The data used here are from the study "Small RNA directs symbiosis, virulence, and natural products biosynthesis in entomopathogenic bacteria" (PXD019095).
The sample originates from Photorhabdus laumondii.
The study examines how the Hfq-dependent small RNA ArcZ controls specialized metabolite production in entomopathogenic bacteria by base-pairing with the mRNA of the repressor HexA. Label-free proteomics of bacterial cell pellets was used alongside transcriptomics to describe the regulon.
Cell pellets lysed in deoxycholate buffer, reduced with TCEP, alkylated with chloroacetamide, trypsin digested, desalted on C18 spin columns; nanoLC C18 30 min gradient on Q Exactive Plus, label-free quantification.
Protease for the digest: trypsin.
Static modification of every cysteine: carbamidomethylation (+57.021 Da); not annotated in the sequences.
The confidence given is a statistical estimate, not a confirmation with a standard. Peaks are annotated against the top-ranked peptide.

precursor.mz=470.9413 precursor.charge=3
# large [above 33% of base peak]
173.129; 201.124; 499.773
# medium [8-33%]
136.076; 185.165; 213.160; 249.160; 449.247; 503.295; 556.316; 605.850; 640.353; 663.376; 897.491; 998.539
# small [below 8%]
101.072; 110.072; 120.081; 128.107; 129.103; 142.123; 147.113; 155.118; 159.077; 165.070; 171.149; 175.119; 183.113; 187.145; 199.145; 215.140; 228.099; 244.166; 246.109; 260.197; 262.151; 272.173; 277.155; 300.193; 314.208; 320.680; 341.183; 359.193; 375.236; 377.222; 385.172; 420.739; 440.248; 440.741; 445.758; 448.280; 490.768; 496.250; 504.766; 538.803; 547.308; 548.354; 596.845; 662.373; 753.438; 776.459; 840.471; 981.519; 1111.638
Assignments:
175.119,y1
262.151,y2
375.236,y3
503.295,y4
640.353,y5
320.680,y5++
753.438,y6
377.222,y6++
840.471,y7
420.739,y7++
897.491,y8
449.247,y8++
998.539,y9
499.773,y9++
556.316,y10++
605.850,y11++
201.124,b2
300.193,b3
440.248,y8-H2O++
440.741,y8-NH3++
981.519,y9-NH3
490.768,y9-H2O++
547.308,y10-H2O++
596.845,y11-H2O++
183.113,b2-H2O
445.758,b9-H2O++
173.129,a2
159.077,int TG
171.149,int VV-CO
185.165,int VL-CO
187.145,int LT-CO
199.145,int VV
213.160,int VL
215.140,int LT
228.099,int TGS-H2O
246.109,int TGS
314.208,int VLT
359.193,int LTGS
101.072,imm(Q)
110.072,imm(H)
Peptide call: TVVLTGSLHQLSR - 99%
Modified residues: none
Elemental formula: C61H107N19O19
Theoretical neutral mass: 1409.7991 Da
Mass error: +2.1 ppm
Cleavages seen: 11 of 12
Observed mass: 1409.802 Da
Stretches of unproven order: T1-V2